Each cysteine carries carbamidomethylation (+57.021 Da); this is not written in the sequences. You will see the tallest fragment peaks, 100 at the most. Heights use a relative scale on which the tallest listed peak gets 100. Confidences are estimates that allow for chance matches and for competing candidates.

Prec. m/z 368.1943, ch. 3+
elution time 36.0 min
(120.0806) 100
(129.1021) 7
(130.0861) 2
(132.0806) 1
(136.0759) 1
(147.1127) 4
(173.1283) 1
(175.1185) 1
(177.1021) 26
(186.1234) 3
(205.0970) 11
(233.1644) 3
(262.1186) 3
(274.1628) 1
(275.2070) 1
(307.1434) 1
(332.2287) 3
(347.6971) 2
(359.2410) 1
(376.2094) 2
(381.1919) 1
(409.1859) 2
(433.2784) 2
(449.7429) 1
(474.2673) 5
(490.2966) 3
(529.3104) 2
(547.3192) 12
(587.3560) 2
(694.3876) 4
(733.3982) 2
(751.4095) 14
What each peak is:
- y1, 147.11
- y2, 275.21
- y3, 332.23
- y4, 433.28
- y5, 490.30
- y6, 547.32
- y6++, 274.16
- y7, 694.39
- y7++, 347.70
- y8, 751.41
- y8++, 376.21
- y9++, 449.74
- b2, 205.10
- b4, 409.19
- y1-H2O, 129.10
- y1-NH3, 130.09
- y6-H2O, 529.31
- y8-H2O, 733.40
- a2, 177.10
- a4, 381.19
- int GK, 186.12
- int GFG, 262.12
- imm(F), 120.08
Rank 1: FGFGFGGTGKK
Chance of being right: 99%
Modified residues: none | Monoisotopic mass: 1101.5607 Da | Mass error: +0.3 ppm | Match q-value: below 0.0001

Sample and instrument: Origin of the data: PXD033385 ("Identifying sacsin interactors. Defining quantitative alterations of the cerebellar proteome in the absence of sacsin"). The study covers Homo sapiens and Mus musculus. Experimental condition: strain: C57BL/6; material: cerebellum; genotype: Sacs knockout; extract: whole tissue lysate (8 M urea); method: Orbitrap Exploris 480. Digest: trypsin. Tandem mass spectra were obtained by HCD.